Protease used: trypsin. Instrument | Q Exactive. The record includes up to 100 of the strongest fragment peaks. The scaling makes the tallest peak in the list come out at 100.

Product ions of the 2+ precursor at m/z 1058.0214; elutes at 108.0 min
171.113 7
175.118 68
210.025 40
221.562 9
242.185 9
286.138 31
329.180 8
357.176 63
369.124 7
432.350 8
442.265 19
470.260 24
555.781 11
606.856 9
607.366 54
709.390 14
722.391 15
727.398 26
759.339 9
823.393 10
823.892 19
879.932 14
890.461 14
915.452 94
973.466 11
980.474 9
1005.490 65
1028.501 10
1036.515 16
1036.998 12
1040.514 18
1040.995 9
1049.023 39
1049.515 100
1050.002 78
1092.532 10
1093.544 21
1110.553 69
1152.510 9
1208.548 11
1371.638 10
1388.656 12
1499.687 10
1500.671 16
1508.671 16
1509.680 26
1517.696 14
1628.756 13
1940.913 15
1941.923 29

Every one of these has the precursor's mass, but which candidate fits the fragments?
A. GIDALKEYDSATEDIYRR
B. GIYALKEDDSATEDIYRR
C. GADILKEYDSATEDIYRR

GIDALKEYDSATEDIYRR, option A. Matched b and y ions per candidate: 20 for A, 11 for B and 18 for C.

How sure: 99%
Labelled peaks: {"171.113": "b2", "175.118": "y1", "242.185": "internal LK", "286.138": "b3", "329.180": "a4", "357.176": "b4", "442.265": "a5", "470.260": "b5", "555.781": "y9^2", "607.366": "y4", "709.390": "b7-18", "722.391": "y5", "727.398": "b7", "759.339": "y12^2", "823.393": "y13^2", "823.892": "y13^2 isotope", "879.932": "y14^2", "890.461": "b8", "915.452": "y15^2", "1005.490": "b9", "1049.023": "precursor-18^2", "1049.515": "precursor-17^2", "1110.553": "y9", "1208.548": "y10-17", "1388.656": "y11", "1499.687": "y12-18", "1500.671": "y12-17", "1508.671": "b14", "1509.680": "b14 isotope", "1517.696": "y12", "1628.756": "y13-17", "1940.913": "b17", "1941.923": "b17 isotope"}